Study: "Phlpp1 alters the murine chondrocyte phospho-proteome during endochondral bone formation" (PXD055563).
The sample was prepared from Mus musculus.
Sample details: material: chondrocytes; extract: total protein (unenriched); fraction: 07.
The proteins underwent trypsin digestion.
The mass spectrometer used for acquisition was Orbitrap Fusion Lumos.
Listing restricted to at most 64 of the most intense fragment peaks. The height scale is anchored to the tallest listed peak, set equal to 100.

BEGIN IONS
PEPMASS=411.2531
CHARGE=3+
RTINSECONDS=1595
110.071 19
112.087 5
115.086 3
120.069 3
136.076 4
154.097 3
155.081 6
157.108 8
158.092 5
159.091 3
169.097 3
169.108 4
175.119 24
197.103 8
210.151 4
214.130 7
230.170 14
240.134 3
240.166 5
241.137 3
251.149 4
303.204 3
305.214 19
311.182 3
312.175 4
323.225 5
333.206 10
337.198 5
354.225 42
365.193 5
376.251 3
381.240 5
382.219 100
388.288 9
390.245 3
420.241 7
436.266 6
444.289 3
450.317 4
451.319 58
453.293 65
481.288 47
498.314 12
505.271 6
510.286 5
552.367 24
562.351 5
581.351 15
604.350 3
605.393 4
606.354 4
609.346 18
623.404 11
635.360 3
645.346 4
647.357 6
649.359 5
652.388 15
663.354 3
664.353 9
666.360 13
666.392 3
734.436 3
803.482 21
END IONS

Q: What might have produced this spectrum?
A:
  RGPAVQATK[+304.2071] (prob. 0.99)

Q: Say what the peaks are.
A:
112.087  immonium R-NH3
197.103  b2-NH3
214.130  b2
303.204  y3-H2O++
305.214  tag ion
311.182  b3
354.225  a4
365.193  b4-NH3
382.219  b4
451.319  y1
453.293  a5
481.288  b5
552.367  y2
581.351  a6
605.393  y3-H2O
609.346  b6
623.404  y3
663.354  b7-NH3
734.436  y4-NH3

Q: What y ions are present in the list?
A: y1, y2 and y3.